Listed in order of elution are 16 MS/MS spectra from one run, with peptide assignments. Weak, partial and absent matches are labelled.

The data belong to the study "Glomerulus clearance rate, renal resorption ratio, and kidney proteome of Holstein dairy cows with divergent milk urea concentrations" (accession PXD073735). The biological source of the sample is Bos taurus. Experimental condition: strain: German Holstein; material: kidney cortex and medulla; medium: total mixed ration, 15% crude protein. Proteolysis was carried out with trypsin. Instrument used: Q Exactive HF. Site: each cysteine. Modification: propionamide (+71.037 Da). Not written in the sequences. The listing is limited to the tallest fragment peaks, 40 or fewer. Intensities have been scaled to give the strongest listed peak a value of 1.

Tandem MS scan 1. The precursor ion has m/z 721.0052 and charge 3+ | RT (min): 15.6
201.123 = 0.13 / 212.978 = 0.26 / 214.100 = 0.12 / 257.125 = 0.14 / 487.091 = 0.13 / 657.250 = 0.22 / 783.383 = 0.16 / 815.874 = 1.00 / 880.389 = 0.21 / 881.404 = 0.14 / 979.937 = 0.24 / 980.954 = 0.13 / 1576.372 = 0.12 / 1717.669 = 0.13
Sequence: VTAQEPSSQAGPQEESSRDR via the M+2 peak
Confidence: tentative, 60%
Marked peaks:
815.87  y15++
979.94  y18++
880.39  y16++
257.13  int(QAG)
201.12  b2

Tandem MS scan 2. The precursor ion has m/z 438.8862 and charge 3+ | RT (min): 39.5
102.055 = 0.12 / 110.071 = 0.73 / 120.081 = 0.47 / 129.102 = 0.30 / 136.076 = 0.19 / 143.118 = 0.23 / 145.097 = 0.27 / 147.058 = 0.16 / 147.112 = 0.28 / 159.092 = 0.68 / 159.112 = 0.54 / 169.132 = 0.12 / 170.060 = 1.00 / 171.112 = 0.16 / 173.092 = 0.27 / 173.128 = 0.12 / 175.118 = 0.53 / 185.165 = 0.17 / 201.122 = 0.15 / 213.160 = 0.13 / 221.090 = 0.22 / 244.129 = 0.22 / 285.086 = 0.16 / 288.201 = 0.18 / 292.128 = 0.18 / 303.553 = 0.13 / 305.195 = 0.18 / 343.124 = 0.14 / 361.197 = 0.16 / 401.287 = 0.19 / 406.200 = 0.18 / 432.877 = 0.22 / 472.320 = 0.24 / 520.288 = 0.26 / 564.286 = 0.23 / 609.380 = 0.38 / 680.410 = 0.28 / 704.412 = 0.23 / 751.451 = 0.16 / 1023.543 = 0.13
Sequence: WDSCAAHAILR via the M+1 peak
Confidence: firm, 99%
Elemental formula: C57H88N18O16S
From protein: Inositol polyphosphate 1-phosphatase (INPP1, P21327)
Marked peaks:
110.07  imm. H
159.09  imm. W
175.12  y1
609.38  y5
680.41  y6
472.32  y4
564.29  y10++
432.88  precursor-NH3+++
401.29  y3
305.20  y5++
288.20  y2
751.45  y7

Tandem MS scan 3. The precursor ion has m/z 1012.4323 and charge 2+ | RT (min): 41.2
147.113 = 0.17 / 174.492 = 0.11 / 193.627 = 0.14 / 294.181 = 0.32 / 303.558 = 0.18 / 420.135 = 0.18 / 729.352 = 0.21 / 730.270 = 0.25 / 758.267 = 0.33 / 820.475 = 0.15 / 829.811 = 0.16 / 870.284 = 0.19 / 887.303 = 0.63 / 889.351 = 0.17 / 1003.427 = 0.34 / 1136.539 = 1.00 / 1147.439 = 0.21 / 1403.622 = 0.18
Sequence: CACSNHEPYFGYSGAFK via the M+1 peak
Confidence: firm, 99%
Elemental formula: C90H123N23O27S2
From protein: Serotransferrin (TF, Q29443)
Marked peaks:
1136.54  y10
887.30  b7
1003.43  precursor-NH3++
758.27  b6
294.18  y2
730.27  a6
729.35  y7
1147.44  b9
870.28  b7-NH3
420.14  b3
147.11  y1
829.81  b14++

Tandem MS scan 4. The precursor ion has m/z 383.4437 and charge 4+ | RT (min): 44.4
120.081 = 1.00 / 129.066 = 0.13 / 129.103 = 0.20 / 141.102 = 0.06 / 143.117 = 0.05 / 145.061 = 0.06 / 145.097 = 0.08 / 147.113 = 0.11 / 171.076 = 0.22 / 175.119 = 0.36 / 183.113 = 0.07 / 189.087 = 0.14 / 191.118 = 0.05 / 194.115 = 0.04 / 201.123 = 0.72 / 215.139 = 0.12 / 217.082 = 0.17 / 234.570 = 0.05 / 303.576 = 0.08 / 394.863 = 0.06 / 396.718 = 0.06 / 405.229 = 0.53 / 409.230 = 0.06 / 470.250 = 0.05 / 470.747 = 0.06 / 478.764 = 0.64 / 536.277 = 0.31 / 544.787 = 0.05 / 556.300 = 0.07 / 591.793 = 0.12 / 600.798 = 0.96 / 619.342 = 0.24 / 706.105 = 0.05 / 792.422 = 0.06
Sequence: TDIEDFPRFPHR via the M+1 peak
Confidence: firm, 99%
Elemental formula: C69H100N20O20
From protein: Beta-hexosaminidase subunit alpha (HEXA, Q0V8R6)
Marked peaks:
120.08  imm. F
600.80  y9++
478.76  y7++
405.23  y6++
175.12  y1
536.28  y8++
217.08  b2
189.09  a2
591.79  y9-H2O++
556.30  y4
409.23  y3
470.75  y7-NH3++ M+1
396.72  y6-NH3++
792.42  y6-NH3
470.25  y7-NH3++

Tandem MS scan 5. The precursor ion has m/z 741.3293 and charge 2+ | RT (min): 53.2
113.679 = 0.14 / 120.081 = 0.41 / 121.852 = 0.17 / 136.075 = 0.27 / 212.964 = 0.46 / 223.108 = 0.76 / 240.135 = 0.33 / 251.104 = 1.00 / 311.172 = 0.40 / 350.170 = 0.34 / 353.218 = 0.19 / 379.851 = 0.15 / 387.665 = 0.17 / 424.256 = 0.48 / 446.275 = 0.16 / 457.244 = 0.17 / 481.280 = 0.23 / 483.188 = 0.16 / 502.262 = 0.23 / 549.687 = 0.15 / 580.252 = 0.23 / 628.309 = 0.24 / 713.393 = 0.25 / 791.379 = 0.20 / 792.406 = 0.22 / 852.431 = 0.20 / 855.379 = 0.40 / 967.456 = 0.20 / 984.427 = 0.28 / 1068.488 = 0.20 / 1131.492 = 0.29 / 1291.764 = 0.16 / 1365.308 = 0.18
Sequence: SYVFEGAFGM[Oxidation]SNR via the M+1 peak
Confidence: good, 85%
Elemental formula: C65H93N17O21S
From protein: Vacuolar ATPase assembly integral membrane protein VMA21 (VMA21, A2VDK9)
Marked peaks:
251.10  b2
223.11  a2
120.08  imm. F
855.38  y8
350.17  b3
1131.49  y10
984.43  y9
136.08  imm. Y
580.25  y5
791.38  y8-CH4SO

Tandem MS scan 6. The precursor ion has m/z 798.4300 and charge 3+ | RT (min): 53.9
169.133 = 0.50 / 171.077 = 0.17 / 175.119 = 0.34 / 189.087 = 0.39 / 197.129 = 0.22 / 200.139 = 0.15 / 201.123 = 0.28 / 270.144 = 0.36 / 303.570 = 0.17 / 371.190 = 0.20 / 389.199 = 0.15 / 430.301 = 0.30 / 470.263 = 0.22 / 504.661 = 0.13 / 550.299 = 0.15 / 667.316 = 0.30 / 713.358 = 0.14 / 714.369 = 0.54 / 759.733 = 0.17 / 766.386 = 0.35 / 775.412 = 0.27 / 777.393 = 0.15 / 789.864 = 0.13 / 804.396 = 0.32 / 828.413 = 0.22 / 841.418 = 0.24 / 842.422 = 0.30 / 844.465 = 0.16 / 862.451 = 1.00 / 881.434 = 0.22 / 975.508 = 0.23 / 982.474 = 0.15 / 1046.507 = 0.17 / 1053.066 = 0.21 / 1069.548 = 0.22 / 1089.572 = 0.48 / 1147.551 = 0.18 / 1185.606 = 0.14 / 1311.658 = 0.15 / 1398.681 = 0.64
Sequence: STVTVDKLQGSSVNISTEDGLLK via the M+2 peak
Confidence: good, 90%
Elemental formula: C101H175N27O39
From protein: Family with sequence similarity 185 member A (FAM185A, G3MX48)
Marked peaks:
862.45  y8
714.37  b7-NH3
1089.57  y10
189.09  b2
270.14  b3-H2O
430.30  y4
201.12  int(TV)
775.41  y7
470.26  b5-H2O
371.19  b4-H2O
171.08  b2-H2O
844.47  b8
389.20  b4
1185.61  b12-H2O

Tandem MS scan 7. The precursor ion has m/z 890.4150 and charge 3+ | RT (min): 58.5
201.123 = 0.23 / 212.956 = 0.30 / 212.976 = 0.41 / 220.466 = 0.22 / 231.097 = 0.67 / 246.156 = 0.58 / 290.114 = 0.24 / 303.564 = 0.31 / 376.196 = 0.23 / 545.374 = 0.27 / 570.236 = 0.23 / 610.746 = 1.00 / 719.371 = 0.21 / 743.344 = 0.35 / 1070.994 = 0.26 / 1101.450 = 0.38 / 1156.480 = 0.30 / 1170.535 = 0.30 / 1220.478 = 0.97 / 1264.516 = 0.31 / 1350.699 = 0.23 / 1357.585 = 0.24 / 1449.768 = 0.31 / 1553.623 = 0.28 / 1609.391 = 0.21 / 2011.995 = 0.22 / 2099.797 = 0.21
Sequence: TEVSLTLTN[Deamidated]KFDVPGDENAEM[Oxidation]DAR
Confidence: tentative, 45%
Also possible: TEVSLTLTN[Deamidated]KFDVP[Oxidation]GDENAEMDAR - speculative, 10%
Marked peaks (first sequence):
610.75  y11++
1220.48  y11
231.10  b2
246.16  y2
1156.48  y11-CH4SO
1170.54  y21++
201.12  int(SL)

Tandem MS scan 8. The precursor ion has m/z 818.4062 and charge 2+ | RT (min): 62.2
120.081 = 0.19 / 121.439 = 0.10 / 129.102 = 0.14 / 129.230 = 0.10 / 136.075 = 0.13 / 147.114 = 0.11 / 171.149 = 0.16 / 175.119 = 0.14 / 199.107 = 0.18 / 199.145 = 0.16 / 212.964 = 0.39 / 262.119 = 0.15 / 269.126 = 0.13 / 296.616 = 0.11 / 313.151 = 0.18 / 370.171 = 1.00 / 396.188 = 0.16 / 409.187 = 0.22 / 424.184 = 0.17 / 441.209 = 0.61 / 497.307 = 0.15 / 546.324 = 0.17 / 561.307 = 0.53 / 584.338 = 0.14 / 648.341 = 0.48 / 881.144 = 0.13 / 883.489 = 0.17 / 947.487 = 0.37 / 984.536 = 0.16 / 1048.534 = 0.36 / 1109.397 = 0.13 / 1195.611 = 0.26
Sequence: [Formyl]-VANGAFTGEISPGM[Oxidation]IK
Confidence: fair, 75%
Also possible: [Formyl]-VANGAFTGEISP[Oxidation]GMIK - speculative, 15%
From protein: Triosephosphate isomerase (TPI1, Q5E956)
Marked peaks (first sequence):
370.17  b4
441.21  b5
561.31  y5
648.34  y6
947.49  y9
1048.53  y10
1195.61  y11
120.08  imm. F
199.11  b2
313.15  b3
883.49  y9-CH4SO
424.18  b5-NH3
984.54  y10-CH4SO
497.31  y5-CH4SO
129.10  y1-H2O
584.34  y6-CH4SO
147.11  y1

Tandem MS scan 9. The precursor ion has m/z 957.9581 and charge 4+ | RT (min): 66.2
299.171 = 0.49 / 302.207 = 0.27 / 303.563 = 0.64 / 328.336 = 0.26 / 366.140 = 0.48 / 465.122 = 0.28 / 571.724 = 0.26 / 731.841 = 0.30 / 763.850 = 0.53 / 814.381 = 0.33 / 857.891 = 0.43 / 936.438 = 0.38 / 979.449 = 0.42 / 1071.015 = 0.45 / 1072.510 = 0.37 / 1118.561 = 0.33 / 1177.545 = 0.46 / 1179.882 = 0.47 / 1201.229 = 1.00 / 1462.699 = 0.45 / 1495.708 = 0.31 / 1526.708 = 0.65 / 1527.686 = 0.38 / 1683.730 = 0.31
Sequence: NIATGSAENEEKSEVQAIIESTPELDM[Oxidation]DKDLSGYK via the M+1 peak
Confidence: tentative, 60%
Marked peaks:
1526.71  y13
763.85  y13++
299.17  b3
1462.70  y13-CH4SO
1071.02  y19++
857.89  y15++
936.44  b18++
1072.51  y9
814.38  y14++

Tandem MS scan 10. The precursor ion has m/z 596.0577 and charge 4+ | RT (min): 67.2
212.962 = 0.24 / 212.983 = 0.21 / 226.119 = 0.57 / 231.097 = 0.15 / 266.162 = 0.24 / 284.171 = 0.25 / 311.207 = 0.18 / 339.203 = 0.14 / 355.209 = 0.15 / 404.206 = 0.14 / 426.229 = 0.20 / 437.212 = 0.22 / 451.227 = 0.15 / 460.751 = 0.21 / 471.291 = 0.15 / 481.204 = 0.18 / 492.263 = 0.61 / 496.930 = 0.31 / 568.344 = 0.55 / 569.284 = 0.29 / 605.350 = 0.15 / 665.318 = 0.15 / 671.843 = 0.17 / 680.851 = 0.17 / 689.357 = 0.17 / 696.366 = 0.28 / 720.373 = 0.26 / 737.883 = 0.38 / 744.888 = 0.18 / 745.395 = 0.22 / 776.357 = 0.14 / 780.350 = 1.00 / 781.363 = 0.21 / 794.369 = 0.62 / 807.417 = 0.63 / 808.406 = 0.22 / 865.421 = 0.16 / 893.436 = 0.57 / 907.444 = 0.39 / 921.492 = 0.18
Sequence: none found

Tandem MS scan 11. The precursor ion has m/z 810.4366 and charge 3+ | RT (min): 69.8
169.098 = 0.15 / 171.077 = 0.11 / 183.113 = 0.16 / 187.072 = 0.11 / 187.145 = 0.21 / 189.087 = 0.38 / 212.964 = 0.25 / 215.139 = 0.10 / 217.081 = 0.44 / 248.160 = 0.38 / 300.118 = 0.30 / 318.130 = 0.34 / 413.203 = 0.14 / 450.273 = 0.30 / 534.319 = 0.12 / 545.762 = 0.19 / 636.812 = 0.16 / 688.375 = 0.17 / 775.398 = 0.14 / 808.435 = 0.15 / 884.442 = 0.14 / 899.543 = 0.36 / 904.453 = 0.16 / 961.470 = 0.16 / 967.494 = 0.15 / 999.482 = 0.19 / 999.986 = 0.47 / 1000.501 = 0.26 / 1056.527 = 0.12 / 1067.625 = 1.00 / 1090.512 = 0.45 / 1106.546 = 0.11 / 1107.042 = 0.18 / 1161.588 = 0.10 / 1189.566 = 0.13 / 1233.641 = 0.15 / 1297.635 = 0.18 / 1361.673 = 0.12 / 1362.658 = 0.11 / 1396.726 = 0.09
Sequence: RLGFDVSEGEVTAPAPAACLILK via the M+1 peak
Confidence: good, 90%
Elemental formula: C108H178N28O33S
From protein: Phospholysine phosphohistidine inorganic pyrophosphate phosphatase (LHPP, Q0VD18)
Marked peaks:
1067.63  y10
1090.51  b10
217.08  int(SE)
189.09  int(SE-CO)
899.54  y8
450.27  y8++
187.15  y3++
545.76  b10++
688.38  b6
636.81  b12-H2O++
904.45  b8
961.47  b9
169.10  int(AP)
775.40  b7
1189.57  b11
1361.67  b13
534.32  y10++
187.07  int(EG)
1161.59  a11

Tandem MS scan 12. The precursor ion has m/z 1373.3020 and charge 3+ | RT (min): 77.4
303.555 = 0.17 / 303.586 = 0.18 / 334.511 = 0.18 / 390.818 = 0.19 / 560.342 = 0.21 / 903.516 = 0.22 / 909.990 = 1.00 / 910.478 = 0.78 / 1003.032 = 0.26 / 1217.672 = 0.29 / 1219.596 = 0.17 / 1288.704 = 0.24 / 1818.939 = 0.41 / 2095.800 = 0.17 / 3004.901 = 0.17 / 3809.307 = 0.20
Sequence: QAIDDDCNQTGQM[Oxidation]TAGFLDWPQGTFASQVTLEGDKIK via the M+2 peak
Confidence: speculative, 35%
Also possible: QAIDDDCN[Deamidated]QTGQM[Oxidation]TAGFLDWPQGTFASQVTLEGDKIK via the M+1 peak - speculative, 15%
Marked peaks (first sequence):
909.99  y17++
1818.94  y17
1217.67  y11
1003.03  y18++
1288.70  y12
903.52  y8
560.34  y5

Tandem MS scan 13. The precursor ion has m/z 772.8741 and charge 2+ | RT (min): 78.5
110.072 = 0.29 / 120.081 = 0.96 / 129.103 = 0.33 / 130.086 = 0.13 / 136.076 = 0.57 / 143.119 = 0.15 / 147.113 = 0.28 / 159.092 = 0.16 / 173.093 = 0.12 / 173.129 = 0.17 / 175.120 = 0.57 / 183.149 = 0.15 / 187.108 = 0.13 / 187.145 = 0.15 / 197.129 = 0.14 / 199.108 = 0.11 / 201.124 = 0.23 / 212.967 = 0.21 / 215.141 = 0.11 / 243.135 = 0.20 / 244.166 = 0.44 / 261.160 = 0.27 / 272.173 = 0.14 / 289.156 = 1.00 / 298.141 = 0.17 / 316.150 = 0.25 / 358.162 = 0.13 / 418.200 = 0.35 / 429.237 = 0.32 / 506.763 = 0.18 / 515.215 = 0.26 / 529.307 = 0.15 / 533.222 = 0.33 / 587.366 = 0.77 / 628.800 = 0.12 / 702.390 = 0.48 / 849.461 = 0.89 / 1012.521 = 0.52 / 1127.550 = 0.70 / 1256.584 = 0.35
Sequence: [Formyl]-FLEDYFDGNLKR
Confidence: fair, 65%
Marked peaks:
289.16  b2
120.08  imm. F
849.46  y7
587.37  y5
1127.55  y9
175.12  y1
136.08  imm. Y
1012.52  y8
702.39  y6
418.20  b3
1256.58  y10
533.22  b4
261.16  a2
515.22  b4-H2O
243.14  int(LE)
506.76  y8++
358.16  int(LED)
628.80  y10++
215.14  int(LE-CO)

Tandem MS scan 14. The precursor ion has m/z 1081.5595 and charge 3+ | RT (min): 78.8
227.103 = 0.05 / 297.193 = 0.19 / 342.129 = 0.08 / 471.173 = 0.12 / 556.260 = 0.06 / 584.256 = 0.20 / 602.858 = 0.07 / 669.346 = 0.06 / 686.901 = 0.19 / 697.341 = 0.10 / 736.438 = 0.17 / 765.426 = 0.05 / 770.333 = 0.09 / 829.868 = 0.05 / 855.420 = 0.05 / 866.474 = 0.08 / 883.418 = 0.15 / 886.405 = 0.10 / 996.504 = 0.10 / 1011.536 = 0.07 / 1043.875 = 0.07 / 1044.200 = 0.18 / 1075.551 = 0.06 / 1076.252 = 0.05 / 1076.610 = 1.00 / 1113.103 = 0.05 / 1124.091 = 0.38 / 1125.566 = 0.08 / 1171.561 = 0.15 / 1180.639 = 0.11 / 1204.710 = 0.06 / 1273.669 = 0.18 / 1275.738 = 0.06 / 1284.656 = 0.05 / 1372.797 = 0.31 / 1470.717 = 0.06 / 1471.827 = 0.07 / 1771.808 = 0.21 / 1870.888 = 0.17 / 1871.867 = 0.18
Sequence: IPEDEIWLPEPESVDVPAKPITTTFLQR with a sodium ion in place of a proton (+21.982 Da); the site is not settled
Confidence: tentative, 40%
Marked peaks:
1076.61  y9
1124.09  y20++
1372.80  y12
1771.81  b15
584.26  b5
297.19  int(PAK)
686.90  y12++
1273.67  y22++
1870.89  b16
736.44  y13++
883.42  b7
471.17  int(PEDE)
1180.64  y21++
697.34  b6
996.50  b8
770.33  int(PEDEIW)
866.47  y7
342.13  int(PED)
602.86  y10++
669.35  a6
1075.55  y19++
1204.71  y10
556.26  a5
1275.74  y11
227.10  int(PE)
855.42  a7
765.43  y6

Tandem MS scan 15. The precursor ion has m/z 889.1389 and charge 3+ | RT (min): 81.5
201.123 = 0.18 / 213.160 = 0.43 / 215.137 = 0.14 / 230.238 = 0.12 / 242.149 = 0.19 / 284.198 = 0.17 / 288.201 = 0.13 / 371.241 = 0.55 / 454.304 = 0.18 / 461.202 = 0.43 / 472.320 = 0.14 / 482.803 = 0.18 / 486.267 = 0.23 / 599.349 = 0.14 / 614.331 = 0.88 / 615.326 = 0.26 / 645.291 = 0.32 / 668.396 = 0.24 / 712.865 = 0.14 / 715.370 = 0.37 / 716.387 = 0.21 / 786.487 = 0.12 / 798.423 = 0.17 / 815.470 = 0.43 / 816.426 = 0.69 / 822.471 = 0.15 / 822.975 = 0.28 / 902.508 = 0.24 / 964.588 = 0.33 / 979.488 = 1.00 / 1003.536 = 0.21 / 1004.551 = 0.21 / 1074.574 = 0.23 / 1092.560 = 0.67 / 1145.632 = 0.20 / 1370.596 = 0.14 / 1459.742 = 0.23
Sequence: IVLQVDFPSPTFDIIYTTPQVDR via the M+1 peak
Confidence: good, 90%
Elemental formula: C124H190N28O37
From protein: Phosphatidylinositol 4-phosphate 3-kinase C2 domain-containing subunit alpha (PIK3C2A, E1BE68)
Marked peaks:
979.49  y8
614.33  y5
816.43  y7
1092.56  y9
815.47  b7
213.16  b2
461.20  int(PTFD)
715.37  y6
645.29  int(PSPTFD)
668.40  b6
1459.74  b13
1074.57  y9-H2O
242.15  int(LQ)
454.30  b4
798.42  y7-H2O

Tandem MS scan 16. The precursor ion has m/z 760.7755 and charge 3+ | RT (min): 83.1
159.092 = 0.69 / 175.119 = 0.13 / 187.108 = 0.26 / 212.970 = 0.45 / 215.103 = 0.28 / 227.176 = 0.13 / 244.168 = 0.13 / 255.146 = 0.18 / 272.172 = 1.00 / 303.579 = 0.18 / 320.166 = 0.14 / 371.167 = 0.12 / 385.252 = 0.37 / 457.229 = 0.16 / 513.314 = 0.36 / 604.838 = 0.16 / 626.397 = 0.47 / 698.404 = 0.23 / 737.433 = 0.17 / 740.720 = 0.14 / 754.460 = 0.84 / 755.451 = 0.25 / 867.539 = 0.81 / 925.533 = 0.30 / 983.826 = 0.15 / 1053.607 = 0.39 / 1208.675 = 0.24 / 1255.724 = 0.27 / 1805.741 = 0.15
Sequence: DVIEKLNLVTTWLQLQIPR via the M+1 peak
Confidence: firm, 99%
Elemental formula: C105H175N27O29
From protein: Proteasome activator complex subunit 1 (PSME1, Q4U5R3)
Marked peaks:
272.17  y2
754.46  y6
867.54  y7
159.09  imm. W
626.40  y5
1053.61  y8
385.25  y3
513.31  y4
925.53  b8
215.10  b2
1255.72  y10
187.11  a2
1208.68  b11-H2O
698.40  b6
255.15  y2-NH3
737.43  y6-NH3
457.23  b4
604.84  b11-H2O++
175.12  y1